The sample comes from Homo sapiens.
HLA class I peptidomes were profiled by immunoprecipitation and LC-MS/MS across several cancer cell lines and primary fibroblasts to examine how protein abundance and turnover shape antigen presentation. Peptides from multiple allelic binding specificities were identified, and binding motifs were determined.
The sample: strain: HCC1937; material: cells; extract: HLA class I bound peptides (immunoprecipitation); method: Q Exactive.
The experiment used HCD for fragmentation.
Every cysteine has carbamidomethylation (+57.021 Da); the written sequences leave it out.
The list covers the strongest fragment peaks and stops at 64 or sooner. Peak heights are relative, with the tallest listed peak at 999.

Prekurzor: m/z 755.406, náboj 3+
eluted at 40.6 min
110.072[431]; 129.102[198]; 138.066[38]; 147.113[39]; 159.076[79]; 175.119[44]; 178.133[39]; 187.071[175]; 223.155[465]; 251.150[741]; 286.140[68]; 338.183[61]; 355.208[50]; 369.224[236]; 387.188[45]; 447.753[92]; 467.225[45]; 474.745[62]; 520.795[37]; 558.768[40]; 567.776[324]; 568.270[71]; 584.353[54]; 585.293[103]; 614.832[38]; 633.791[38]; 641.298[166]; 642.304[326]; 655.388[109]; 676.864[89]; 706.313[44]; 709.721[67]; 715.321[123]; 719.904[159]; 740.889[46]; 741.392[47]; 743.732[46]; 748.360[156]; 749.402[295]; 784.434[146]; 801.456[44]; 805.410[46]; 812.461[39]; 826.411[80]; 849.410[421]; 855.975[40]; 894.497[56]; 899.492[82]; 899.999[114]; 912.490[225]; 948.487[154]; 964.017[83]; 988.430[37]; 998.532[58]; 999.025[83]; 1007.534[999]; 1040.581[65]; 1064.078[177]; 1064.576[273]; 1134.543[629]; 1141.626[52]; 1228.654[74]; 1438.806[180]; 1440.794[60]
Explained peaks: 175.119 [y1+]; 369.224 [y3+]; 584.353 [y5+]; 655.388 [y6+]; 784.434 [y7+]; 912.490 [y8+]; 1040.581 [y9+]; 520.795 [y9++]; 1141.626 [y10+]; 1228.654 [y11+]; 614.832 [y11++]; 1438.806 [y13+]; 719.904 [y13++]; 812.461 [y15++]; 855.975 [y16++]; 899.492 [y17++]; 964.017 [y18++]; 1007.534 [y19++]; 1064.078 [y20++]; 709.721 [y20+++]; 251.150 [b2+]; 338.183 [b3+]; 467.225 [b4+]; 641.298 [b6+]; 826.411 [b8+]; 676.864 [b13++]; 740.889 [b14++]; 805.410 [b15++]; 948.487 [b18++]; 998.532 [y19-H2O++]; 999.025 [y19-NH3++]; 223.155 [a2+]; 749.402 [prec-H2O+++]; 159.076 [internal AS]; 110.072 [Imm-H]; 741.392 [b14++ iso1]; 899.999 [y17++ iso1]; 1064.576 [y20++ iso1]
Peptide matches:
  HLSESSGKPLSTKQEASKPPR (0.99)
Modified residues: none | Monoisotopic mass: 2263.1921 Da | Matched intensity: 65% | Cleavages seen: 16 of 20 | Protein: Mitotic interactor and substrate of PLK1 (MISP, Q8IVT2) | Protein's organism: Homo sapiens | Measured neutral mass: 2263.196 Da